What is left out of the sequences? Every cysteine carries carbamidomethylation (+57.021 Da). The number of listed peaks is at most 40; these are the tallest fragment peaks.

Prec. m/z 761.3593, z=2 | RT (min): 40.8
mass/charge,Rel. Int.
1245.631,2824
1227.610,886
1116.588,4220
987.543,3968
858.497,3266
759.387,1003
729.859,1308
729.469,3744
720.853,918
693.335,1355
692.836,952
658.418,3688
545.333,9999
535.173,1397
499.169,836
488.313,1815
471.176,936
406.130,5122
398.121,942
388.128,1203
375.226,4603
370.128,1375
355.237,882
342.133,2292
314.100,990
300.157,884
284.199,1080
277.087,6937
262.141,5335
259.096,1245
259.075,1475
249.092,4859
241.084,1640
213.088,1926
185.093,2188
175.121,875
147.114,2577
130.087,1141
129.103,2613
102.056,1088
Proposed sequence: M(+15.99)EEEEEAIGLLDK (confidence 0.99)
Theoretical neutral mass: 1520.6916 Da | Precursor error: +8.2 ppm | Intensity explained: 81% | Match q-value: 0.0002 | Observed mass: 1520.704 Da
Fragment matches:
y1: 147.114
y2: 262.141
y3: 375.226
y4: 488.313
y5: 545.333
y6: 658.418
y8: 858.497
y9: 987.543
y10: 1116.588
y11: 1245.631
b2: 277.087
b3: 406.130
b4: 535.173
y1-H2O: 129.103
y1-NH3: 130.087
y11-H2O: 1227.610
b2-CH4SO: 213.088
b2-H2O: 259.075
b3-CH4SO: 342.133
b4-CH4SO: 471.176
a2: 249.092
EE-H2O internal: 241.084
EE internal: 259.096
IGL internal: 284.199
AIGL internal: 355.237
E immonium: 102.056

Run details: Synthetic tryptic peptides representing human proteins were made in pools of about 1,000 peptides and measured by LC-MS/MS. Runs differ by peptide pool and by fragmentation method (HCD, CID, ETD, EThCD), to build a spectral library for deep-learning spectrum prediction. Sample details: run type: standard; material: synthetic tryptic peptide pool. Fragmentation by HCD; spectra measured on Orbitrap Fusion ETD. Origin: chemical peptide synthesis.